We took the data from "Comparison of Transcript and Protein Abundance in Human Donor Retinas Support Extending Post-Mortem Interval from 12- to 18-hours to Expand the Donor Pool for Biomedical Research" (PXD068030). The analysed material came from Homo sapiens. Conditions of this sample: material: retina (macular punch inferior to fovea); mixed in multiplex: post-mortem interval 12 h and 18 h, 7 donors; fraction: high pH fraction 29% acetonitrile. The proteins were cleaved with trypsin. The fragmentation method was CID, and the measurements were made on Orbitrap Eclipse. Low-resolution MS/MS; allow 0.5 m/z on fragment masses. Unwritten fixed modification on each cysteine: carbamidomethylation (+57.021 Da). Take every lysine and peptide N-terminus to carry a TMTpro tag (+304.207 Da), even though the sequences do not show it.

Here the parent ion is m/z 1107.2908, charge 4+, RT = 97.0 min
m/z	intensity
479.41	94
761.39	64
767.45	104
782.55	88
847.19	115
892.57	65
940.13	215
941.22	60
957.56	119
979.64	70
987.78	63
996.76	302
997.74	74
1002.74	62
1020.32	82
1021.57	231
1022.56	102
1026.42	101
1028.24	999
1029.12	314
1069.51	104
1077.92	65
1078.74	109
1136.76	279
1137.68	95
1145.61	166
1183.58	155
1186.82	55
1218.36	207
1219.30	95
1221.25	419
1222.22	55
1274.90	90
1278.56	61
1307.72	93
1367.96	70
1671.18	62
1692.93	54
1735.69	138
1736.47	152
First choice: VLM(ox)VEEPSMNLEWLYGCPPPYHTFEEPVYM(ox)K
Confidence: 90%
PTMs: oxidation on M3 and oxidation on M30
Calculated mass: 4425.1367 Da
Mass error: -0.6 ppm
Explained intensity: 61%
Bonds covered: 12 of 30
Protein match: Cytochrome c oxidase subunit 1 (MT-CO1, P00395)
Residues the ladder does not order: V1-E5, P7-L11, G16-C17, P19-E25, P27-V28, Y29-K31
Ion assignments: y_3 = 761.39, y_5 = 957.56, y_5^2 = 479.41, y_13^2 = 979.64, y_14^2 = 1028.24, y_16^2 = 1136.76, y_17^2 = 1218.36, y_19^2 = 1367.96, b_5 = 892.57, b_6 = 1021.57, b_11^2 = 782.55, b_12 = 1692.93, b_12^2 = 847.19, b_13^2 = 940.13, b_14^2 = 996.76, b_15^2 = 1077.92, b_17^2 = 1186.82, b_25^2 = 1671.18, b_26^2 = 1735.69, y_6-NH3 or b_15-H2O^2 = 1069.51, y_18^2 or b_19-H2O^2 = 1274.90, b_6 isotope = 1022.56